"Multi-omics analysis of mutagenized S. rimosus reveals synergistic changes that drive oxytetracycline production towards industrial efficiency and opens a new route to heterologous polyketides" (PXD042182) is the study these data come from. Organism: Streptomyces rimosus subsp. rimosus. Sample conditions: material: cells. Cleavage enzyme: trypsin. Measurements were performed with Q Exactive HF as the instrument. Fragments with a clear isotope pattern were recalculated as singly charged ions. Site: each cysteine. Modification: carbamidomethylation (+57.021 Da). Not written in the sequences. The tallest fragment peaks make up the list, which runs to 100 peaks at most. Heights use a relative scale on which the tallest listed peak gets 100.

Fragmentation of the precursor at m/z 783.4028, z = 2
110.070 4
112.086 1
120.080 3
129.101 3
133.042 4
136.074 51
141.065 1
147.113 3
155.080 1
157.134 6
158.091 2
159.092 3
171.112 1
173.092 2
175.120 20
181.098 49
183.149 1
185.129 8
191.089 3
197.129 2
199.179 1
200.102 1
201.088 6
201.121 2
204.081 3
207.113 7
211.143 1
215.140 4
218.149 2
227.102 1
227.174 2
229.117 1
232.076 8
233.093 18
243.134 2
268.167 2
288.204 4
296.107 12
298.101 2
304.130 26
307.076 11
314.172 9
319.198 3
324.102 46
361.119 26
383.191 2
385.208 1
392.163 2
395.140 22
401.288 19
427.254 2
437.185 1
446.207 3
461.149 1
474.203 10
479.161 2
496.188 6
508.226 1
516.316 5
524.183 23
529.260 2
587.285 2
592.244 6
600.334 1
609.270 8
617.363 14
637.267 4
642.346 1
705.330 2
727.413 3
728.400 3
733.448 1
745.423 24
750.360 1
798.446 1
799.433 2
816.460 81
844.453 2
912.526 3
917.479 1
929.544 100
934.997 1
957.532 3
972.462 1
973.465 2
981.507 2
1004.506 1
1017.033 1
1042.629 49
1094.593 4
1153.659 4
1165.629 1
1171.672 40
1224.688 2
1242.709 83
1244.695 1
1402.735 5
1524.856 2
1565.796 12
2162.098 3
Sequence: YCAEILAQTDLLR
Estimated probability: 0.99
Modifications: only the fixed ones | Elemental formula: C68H112N18O22S | Matched intensity: 78% | Backbone bonds with an ion: 12 of 12 | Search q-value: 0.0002 | Source protein: Maleylpyruvate isomerase family mycothiol-dependent enzyme (SRIMR7_28750, A0ABY3Z8P5) | Order not fixed by the main ion series: none
Identified fragments:
R-NH3 immonium	112.086
C(cam) immonium	133.042
Y immonium	136.074
int. LA-CO	157.134
y1-NH3	158.091
int. AE-CO	173.092
y1	175.120
int. LA	185.129
int. AQ	200.102
int. AE	201.088
int. CA-CO	204.081
int. EI-CO	215.140
int. CA	232.076
int. EI	243.134
y2	288.204
a2	296.107
int. AEI	314.172
b2	324.102
int. CAE	361.119
b3	395.140
y3	401.288
int. AEIL	427.254
int. CAEI	474.203
a4	496.188
y4	516.316
b4	524.183
y5-NH3	600.334
a5	609.270
y5	617.363
b5	637.267
y6-H2O	727.413
y6-NH3	728.400
y6	745.423
y7-H2O	798.446
y7-NH3	799.433
y7	816.460
y8-NH3	912.526
y8	929.544
y9	1042.629
y10-H2O	1153.659
y10	1171.672
y11-H2O	1224.688
y11	1242.709
y12	1402.735
parent	1565.796